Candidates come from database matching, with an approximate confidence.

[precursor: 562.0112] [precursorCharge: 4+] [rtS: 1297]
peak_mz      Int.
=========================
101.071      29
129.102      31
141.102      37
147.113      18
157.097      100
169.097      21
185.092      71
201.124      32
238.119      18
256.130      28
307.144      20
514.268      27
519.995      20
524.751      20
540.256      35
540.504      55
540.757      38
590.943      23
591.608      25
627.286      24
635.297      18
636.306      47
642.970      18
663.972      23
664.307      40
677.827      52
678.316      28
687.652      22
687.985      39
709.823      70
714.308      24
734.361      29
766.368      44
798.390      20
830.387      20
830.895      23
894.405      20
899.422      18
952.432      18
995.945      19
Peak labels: 147.113 is y1 +K, 307.144 is y2 +C(+57.02), 798.390 is y6, 514.268 is y8^2+ +KT, 636.306 is y10^2+ +ED, 709.823 is y11^2+ +M(+15.99), 766.368 is y12^2+ +L, 663.972 is y16^3+, 687.652 is y17^3+ +A, 540.256 is y18^4+ +P, 185.092 is b2 +SP, 256.130 is b3 +A, 714.308 is b7, 129.102 is y1-H2O, 677.827 is y11-CH4SO^2+, 238.119 is b3-H2O, 157.097 is a2, 141.102 is int PA-CO, 169.097 is int PA, 101.071 is Q immonium, 540.504 is y18^4+ 13C, 540.757 is y18^4+ 13C2, 664.307 is y16^3+ 13C, 687.985 is y17^3+ 13C
Shortlist:
* SPASDQQLM(+15.99)EDKTSRFTC(+57.02)K, very strong
Modified residues: oxidation on M9 and carbamidomethylation on C18
Monoisotopic mass: 2244.0151 Da
Mass error: +0.3 ppm
Bonds covered: 10 of 18

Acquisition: Species of origin: Homo sapiens. Sample conditions: method: Q Exactive, LC-MS/MS. The protein sample was treated with trypsin for digestion. Fragmentation by HCD.